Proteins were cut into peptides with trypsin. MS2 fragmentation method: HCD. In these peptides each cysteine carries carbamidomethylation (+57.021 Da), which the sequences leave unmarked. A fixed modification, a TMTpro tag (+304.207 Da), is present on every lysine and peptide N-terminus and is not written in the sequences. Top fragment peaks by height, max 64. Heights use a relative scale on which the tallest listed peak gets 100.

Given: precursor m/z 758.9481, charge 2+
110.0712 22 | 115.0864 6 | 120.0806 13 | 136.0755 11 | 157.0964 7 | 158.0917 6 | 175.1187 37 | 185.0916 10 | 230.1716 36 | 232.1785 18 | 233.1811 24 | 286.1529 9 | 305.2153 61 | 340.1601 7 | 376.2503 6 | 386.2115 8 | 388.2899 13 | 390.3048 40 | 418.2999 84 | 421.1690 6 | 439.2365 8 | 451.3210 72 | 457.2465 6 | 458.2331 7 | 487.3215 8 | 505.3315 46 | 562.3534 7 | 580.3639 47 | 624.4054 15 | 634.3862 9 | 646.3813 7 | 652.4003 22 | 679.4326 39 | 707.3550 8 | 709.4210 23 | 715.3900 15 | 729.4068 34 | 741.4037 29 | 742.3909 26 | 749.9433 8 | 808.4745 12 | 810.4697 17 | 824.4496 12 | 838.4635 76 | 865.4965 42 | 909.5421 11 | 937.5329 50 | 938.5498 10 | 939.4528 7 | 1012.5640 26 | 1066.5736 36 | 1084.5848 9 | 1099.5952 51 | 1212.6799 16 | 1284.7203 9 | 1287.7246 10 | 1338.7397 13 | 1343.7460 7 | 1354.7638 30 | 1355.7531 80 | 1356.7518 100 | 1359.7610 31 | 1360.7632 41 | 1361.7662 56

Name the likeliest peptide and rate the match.
LSFGEVEK (prob. 0.99)

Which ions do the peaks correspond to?
120.0806 (imm F), 305.2153 (intact tag), 390.3048 (a1), 418.2999 (b1), 421.1690 (int(SFGE)), 451.3210 (y1), 487.3215 (b2-H2O), 505.3315 (b2), 562.3534 (y2-H2O), 580.3639 (y2), 624.4054 (a3), 634.3862 (b3-H2O), 652.4003 (b3), 679.4326 (y3), 709.4210 (b4), 749.9433 (precursor-H2O++), 808.4745 (y4), 810.4697 (a5), 838.4635 (b5), 865.4965 (y5), 909.5421 (a6), 937.5329 (b6), 1012.5640 (y6), 1066.5736 (b7), 1099.5952 (y7)

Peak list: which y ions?
y1, y2, y3, y4, y5, y6 and y7.

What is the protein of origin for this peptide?
E3 ubiquitin-protein ligase UBR4 (UBR4, Q5T4S7), residues 4623 to 4630.

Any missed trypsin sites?
No, none.

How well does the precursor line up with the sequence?
We calculate m/z 758.9470, so the error is +1.5 ppm.